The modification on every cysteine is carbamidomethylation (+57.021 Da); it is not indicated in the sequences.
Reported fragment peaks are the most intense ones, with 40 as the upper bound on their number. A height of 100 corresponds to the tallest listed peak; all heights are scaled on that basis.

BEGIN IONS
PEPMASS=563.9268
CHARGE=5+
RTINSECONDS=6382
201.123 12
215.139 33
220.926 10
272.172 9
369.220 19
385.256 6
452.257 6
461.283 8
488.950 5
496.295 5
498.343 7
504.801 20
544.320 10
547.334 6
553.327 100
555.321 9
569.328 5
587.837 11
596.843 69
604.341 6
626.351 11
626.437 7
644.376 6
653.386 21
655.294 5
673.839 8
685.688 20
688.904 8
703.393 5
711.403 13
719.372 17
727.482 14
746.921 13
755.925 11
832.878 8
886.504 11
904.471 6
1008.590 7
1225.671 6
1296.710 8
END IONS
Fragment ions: [(201.123, "LS internal"), (215.139, "b2+"), (272.172, "y2+"), (369.220, "y10+++"), (385.256, "y3+"), (461.283, "y8++"), (498.343, "y4+"), (504.801, "y9++"), (544.320, "y10-H2O++"), (553.327, "y10++"), (587.837, "y11-H2O++"), (596.843, "y11++"), (626.437, "y5+"), (644.376, "y12-H2O++"), (653.386, "y12++"), (688.904, "y13++"), (711.403, "b14-H2O++"), (727.482, "y6+"), (746.921, "b15-H2O++"), (755.925, "b15++"), (1008.590, "y9+")]
Candidates, best first:
- TILDKVKLDSPAGTALSPSGHTKLLPR	90%
Formula: C125H215N35O38; Stretches of unproven order: T1-I2, L3-T14, G20-H21, P26-R27

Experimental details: The study's record names Homo sapiens and Mus musculus. Digestion: trypsin. MS instrument: Q Exactive.